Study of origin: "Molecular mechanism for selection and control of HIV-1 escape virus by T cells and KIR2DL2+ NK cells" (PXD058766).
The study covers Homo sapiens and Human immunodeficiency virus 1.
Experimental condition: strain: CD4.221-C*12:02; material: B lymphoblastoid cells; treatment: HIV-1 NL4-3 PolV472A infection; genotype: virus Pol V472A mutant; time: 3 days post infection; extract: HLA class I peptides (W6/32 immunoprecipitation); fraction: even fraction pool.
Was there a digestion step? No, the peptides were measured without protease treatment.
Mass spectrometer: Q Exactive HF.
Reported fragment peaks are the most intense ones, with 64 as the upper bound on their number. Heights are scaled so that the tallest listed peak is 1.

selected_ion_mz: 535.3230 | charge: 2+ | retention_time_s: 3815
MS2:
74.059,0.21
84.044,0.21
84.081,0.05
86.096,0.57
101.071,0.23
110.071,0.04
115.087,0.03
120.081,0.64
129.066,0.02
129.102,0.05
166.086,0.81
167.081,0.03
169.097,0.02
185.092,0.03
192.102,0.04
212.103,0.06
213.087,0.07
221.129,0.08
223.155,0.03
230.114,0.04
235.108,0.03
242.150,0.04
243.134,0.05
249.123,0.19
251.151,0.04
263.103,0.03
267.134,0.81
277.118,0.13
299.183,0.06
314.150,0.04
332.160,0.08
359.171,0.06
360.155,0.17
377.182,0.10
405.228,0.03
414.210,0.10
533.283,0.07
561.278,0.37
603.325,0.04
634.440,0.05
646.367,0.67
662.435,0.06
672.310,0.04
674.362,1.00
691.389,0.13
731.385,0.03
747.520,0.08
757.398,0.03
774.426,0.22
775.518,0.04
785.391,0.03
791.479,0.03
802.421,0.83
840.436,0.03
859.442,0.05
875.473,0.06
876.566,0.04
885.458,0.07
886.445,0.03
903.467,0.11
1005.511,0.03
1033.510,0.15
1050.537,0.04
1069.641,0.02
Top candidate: HIKGLILEF [90%]
Modifications: none | Theoretical neutral mass: 1068.6332 Da | Precursor mass error: -1.6 ppm | Matched intensity: 29% | Bond coverage: 4 of 8 | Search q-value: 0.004 | Protein: RNA polymerase II elongation factor ELL3 (ELL3, Q9HB65) | Protein positions: 382-390 | Species: Homo sapiens | Residues whose order the peaks leave open: H1-I2, K3-I6
Ions assigned: y1 (166.086), b2 (251.151), b6 (662.435), b7 (775.518), y2-H2O (277.118), a2 (223.155), a6 (634.440), a7 (747.520), p (1069.641), immonium E-H2O (84.044), immonium K-NH3 (84.081), immonium L/I (86.096), immonium H (110.071), immonium F (120.081)